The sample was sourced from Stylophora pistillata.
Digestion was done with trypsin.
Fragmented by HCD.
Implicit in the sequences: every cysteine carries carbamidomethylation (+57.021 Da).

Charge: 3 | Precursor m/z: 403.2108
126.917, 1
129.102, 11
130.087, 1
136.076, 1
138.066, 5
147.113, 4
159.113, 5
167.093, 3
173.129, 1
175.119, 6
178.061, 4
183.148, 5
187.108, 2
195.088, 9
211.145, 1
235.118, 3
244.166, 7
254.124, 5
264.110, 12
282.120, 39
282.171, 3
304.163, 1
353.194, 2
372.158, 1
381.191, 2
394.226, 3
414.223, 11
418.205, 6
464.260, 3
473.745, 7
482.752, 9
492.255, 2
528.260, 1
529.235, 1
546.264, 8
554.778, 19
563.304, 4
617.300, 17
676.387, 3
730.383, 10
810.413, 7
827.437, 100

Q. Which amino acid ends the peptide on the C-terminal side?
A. Arginine (R).

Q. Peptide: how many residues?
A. Residue count: 11.

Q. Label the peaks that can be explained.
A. y1 +R at 175.119, y2 +E at 304.163, y3 +N at 418.205, y4 +Q at 546.264, y5 +A at 617.300, y6 +L at 730.383, y7 +P at 827.437, y7^2 at 414.223, y8^2 +H at 482.752, y10^2 +SG at 554.778, b2 +VS at 187.108, b4 +GH at 381.191, y4-NH3 at 529.235, y7-NH3 at 810.413, y8-H2O^2 at 473.745, a2 at 159.113, a4 at 353.194, int GH-CO at 167.093, int PL-CO at 183.148, int GH at 195.088, int PL at 211.145, int HP at 235.118, int SGH-H2O at 264.110, int SGH at 282.120

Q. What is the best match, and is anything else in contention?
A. VSGHPLAQNER (99%)

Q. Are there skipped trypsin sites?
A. No site was missed.

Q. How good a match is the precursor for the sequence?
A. From the calculated m/z, 403.2108, an error of 0.0 ppm follows.

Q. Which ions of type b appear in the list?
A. b2 and b4.

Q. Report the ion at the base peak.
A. Peak m/z 827.437 -> y7: the last 7 residues (PLAQNER), charge 1+.